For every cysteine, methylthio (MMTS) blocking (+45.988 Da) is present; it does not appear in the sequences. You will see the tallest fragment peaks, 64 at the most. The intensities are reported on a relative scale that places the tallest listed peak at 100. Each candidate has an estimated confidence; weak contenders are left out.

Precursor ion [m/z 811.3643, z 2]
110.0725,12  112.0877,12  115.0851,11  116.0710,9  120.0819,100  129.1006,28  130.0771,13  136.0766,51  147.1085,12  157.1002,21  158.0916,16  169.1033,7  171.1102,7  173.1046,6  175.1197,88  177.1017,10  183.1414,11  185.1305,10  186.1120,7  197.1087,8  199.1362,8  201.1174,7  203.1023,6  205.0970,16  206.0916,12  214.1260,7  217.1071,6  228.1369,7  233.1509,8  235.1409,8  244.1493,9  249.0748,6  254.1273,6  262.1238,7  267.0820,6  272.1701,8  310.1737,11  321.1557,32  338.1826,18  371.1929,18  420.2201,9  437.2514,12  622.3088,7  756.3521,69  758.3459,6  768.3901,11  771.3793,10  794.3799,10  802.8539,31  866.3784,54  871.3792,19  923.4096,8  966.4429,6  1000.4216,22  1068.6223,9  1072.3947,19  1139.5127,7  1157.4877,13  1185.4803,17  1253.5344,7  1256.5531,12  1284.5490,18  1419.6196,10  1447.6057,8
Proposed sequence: FGFNREDGCIVYR, 99%
Modifications: only the fixed ones
Elemental formula: C71H104N20O20S2
Theoretical neutral mass: 1620.7177 Da
Bond coverage: 8 of 12
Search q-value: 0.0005
Explained peaks: 175.1197 = y1 | 338.1826 = y2 | 437.2514 = y3 | 756.3521 = y6 | 871.3792 = y7 | 1000.4216 = y8 | 205.0970 = b2 | 622.3088 = b5 | 866.3784 = b7 | 1072.3947 = b9 | 1185.4803 = b10 | 1284.5490 = b11 | 1447.6057 = b12 | 158.0916 = y1-NH3 | 321.1557 = y2-NH3 | 420.2201 = y3-NH3 | 1253.5344 = y10-NH3 | 177.1017 = a2 | 1157.4877 = a10 | 1256.5531 = a11 | 1419.6196 = a12 | 802.8539 = prec-NH3++ | 112.0877 = immonium R-NH3 | 120.0819 = immonium F | 136.0766 = immonium Y

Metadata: The sample was prepared from Solanum tuberosum. Sample details: material: tuber tissue. Proteins were subjected to digestion with trypsin. MS/MS acquired on Q Exactive.